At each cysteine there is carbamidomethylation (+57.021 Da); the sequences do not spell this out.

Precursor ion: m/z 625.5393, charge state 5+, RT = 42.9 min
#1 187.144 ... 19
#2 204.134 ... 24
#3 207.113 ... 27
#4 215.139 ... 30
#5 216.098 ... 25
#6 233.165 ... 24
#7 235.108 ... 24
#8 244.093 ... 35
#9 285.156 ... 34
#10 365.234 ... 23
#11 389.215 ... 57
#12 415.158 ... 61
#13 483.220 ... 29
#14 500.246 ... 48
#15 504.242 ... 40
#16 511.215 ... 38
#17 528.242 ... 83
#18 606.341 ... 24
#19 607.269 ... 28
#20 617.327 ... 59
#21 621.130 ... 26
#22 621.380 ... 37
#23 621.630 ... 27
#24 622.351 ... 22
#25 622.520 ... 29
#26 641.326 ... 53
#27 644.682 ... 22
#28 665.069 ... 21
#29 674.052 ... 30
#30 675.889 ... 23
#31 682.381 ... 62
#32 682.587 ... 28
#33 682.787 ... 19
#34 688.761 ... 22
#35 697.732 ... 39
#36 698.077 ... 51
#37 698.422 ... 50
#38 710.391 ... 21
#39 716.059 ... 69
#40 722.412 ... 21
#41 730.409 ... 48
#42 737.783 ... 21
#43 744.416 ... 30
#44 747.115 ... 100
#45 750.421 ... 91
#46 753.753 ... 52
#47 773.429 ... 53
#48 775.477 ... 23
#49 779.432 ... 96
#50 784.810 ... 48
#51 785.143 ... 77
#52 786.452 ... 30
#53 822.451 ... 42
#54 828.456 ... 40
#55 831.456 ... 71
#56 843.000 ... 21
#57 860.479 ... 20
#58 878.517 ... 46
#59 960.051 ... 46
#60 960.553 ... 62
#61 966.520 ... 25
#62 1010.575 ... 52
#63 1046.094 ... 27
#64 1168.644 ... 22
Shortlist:
#1 NENGIIFSGTATYALKKELNKTIIDGQGK - 99%
Monoisotopic mass: 3122.6612 Da; Explained intensity: 55%; Bond coverage: 19 of 28; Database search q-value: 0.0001; Neutral mass: 3122.660 Da; Residues the ladder does not order: N1-E2, N3-G4, G9-T10, K17-K21, G26-Q27, G28-K29
Assigned peaks:
#1 187.144 ... 19 = internal TI-CO
#2 204.134 ... 24 = y(2)
#3 207.113 ... 27 = internal FS-CO
#4 215.139 ... 30 = internal TI
#5 216.098 ... 25 = a(2)
#6 233.165 ... 24 = n/a
#7 235.108 ... 24 = internal FS
#8 244.093 ... 35 = b(2)
#9 285.156 ... 34 = internal NGI
#10 365.234 ... 23 = n/a
#11 389.215 ... 57 = y(4)
#12 415.158 ... 61 = b(4)
#13 483.220 ... 29 = n/a
#14 500.246 ... 48 = a(5)
#15 504.242 ... 40 = y(5)
#16 511.215 ... 38 = b(5)-NH3
#17 528.242 ... 83 = b(5)
#18 606.341 ... 24 = n/a
#19 607.269 ... 28 = n/a
#20 617.327 ... 59 = y(6)
#21 621.130 ... 26 = n/a
#22 621.380 ... 37 = n/a
#23 621.630 ... 27 = n/a
#24 622.351 ... 22 = n/a
#25 622.520 ... 29 = n/a
#26 641.326 ... 53 = b(6)
#27 644.682 ... 22 = n/a
#28 665.069 ... 21 = n/a
#29 674.052 ... 30 = y(18)³⁺
#30 675.889 ... 23 = n/a
#31 682.381 ... 62 = n/a
#32 682.587 ... 28 = n/a
#33 682.787 ... 19 = n/a
#34 688.761 ... 22 = n/a
#35 697.732 ... 39 = y(19)³⁺
#36 698.077 ... 51 = n/a
#37 698.422 ... 50 = n/a
#38 710.391 ... 21 = n/a
#39 716.059 ... 69 = n/a
#40 722.412 ... 21 = y(13)²⁺
#41 730.409 ... 48 = y(7)
#42 737.783 ... 21 = n/a
#43 744.416 ... 30 = n/a
#44 747.115 ... 100 = n/a
#45 750.421 ... 91 = y(21)³⁺
#46 753.753 ... 52 = n/a
#47 773.429 ... 53 = n/a
#48 775.477 ... 23 = n/a
#49 779.432 ... 96 = y(22)³⁺
#50 784.810 ... 48 = n/a
#51 785.143 ... 77 = n/a
#52 786.452 ... 30 = y(14)²⁺
#53 822.451 ... 42 = n/a
#54 828.456 ... 40 = y(23)³⁺
#55 831.456 ... 71 = y(8)
#56 843.000 ... 21 = y(15)²⁺
#57 860.479 ... 20 = n/a
#58 878.517 ... 46 = y(16)²⁺
#59 960.051 ... 46 = y(17)²⁺
#60 960.553 ... 62 = y(17)²⁺ iso1
#61 966.520 ... 25 = n/a
#62 1010.575 ... 52 = y(18)²⁺
#63 1046.094 ... 27 = y(19)²⁺
#64 1168.644 ... 22 = y(22)²⁺

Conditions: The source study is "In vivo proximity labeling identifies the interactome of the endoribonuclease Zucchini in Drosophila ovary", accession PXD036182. The sample comes from Drosophila melanogaster. Recorded for this sample: material: ovary; genotype: transgenic Zucchini-TurboID; treatment: bait: Zucchini-TurboID; extract: streptavidin-enriched biotinylated peptides. The protease here was trypsin. Spectra were recorded on Orbitrap Eclipse using HCD fragmentation.